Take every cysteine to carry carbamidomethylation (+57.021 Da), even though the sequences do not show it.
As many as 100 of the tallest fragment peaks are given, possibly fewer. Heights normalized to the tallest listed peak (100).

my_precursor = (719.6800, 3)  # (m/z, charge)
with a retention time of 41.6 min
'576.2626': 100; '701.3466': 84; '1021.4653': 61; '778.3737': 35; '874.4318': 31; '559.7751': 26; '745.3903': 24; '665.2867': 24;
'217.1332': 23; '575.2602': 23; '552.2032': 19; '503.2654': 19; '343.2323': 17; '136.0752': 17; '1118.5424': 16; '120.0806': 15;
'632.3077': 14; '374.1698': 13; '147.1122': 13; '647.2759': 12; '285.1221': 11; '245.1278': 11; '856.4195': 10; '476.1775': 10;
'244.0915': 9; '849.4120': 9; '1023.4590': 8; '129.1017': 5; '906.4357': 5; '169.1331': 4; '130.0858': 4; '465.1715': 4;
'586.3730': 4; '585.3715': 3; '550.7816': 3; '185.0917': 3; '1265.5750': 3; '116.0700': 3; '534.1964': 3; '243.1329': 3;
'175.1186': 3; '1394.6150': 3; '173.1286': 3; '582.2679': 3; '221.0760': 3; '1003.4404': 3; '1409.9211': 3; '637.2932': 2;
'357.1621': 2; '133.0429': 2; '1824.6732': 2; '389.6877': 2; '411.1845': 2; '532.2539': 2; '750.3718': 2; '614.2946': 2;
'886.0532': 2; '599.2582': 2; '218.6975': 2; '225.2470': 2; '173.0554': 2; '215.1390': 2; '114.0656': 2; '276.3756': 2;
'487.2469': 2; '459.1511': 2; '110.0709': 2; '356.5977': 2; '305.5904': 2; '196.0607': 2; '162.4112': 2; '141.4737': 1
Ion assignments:
| m/z | ion |
|---|---|
| 110.0709 | H immonium |
| 120.0806 | F immonium |
| 129.1017 | y1-H2O |
| 130.0858 | y1-NH3 |
| 133.0429 | C(cam) immonium |
| 147.1122 | y1 |
| 173.0554 | internal-GD |
| 215.1390 | internal-EL-CO |
| 217.1332 | internal-PF-CO |
| 243.1329 | internal-EL |
| 244.0915 | internal-AGD |
| 245.1278 | internal-PF |
| 343.2323 | y3 |
| 374.1698 | internal-PFE |
| 389.6877 | b7-H2O^2 |
| 465.1715 | b4-H2O |
| 503.2654 | y4 |
| 550.7816 | y9-H2O^2 |
| 552.2032 | b5-H2O |
| 559.7751 | y9^2 |
| 614.2946 | y5-H2O |
| 632.3077 | y5 |
| 637.2932 | y11-NH3^2 |
| 665.2867 | b6-H2O |
| 745.3903 | y6 |
| 778.3737 | b7-H2O |
| 849.4120 | b8-H2O |
| 856.4195 | y7-H2O |
| 874.4318 | y7 |
| 906.4357 | y16^2 |
| 1021.4653 | b10-H2O |
| 1118.5424 | y9 |
| 1265.5750 | b12-H2O |
| 1394.6150 | b13-H2O |
Candidates:
#1 Q(+0.98)SEHSILAGDPFELECPVK (prob. 85%)
Mods: deamidation on Q1
Elemental formula: C94H145N23O33S
Calculated mass: 2156.0096 Da
Precursor mass error: +4.0 ppm
Backbone bonds with an ion: 8 of 18
Protein match: B- and T-lymphocyte attenuator (BTLA, Q7Z6A9)
Taxon: Homo sapiens
Precursor neutral mass: 2156.018 Da
Residues the ladder does not order: Q1-E3, H4-D10, P11-F12, P17-V18

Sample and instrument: The sample comes from Homo sapiens. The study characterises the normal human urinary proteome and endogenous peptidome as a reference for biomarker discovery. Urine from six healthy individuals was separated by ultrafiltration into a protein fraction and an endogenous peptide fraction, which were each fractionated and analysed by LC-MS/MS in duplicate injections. Fragmentation | HCD.